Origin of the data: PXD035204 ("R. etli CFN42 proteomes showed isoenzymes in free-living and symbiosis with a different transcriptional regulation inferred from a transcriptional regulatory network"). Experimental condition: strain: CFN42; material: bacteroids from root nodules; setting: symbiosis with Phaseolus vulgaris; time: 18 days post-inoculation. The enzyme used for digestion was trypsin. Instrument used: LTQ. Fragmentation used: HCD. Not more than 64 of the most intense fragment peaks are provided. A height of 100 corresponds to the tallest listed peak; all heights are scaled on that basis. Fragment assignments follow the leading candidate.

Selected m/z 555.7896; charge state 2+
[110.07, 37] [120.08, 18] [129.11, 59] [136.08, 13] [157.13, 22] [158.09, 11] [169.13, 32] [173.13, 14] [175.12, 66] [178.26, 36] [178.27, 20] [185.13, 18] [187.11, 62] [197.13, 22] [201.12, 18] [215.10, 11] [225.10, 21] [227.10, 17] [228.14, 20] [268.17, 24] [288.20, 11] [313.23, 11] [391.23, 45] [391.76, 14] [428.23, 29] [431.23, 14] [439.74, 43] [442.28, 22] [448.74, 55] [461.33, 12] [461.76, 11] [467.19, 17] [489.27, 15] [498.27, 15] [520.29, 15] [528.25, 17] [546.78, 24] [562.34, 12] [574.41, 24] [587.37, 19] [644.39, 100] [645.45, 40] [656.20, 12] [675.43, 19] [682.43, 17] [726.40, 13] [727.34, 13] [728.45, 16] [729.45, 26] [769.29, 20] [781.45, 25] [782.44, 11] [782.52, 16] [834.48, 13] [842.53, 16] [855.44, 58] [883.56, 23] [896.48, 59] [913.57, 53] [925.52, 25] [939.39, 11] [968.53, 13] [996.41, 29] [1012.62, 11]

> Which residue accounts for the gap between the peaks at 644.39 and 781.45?
Between the peaks lies a gap of 137.06, matching histidine (H), for which the residue mass is 137.06.

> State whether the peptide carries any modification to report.
Yes, the peptide has deamidation on N3.

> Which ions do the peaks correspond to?
ion	m/z
y1	175.12
y2	288.20
y4	587.37
y5	644.39
y6	781.45
y6^2	391.23
y7	896.48
y7^2	448.74
y8^2	498.27
b2	215.10
b4	467.19
y1-17	158.09
a2	187.11
precursor-18^2	546.78
immonium H	110.07

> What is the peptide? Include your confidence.
1) DVN(deam)HGWLLR (99%)

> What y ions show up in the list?
y1, y2, y4, y5, y6, y7 and y8.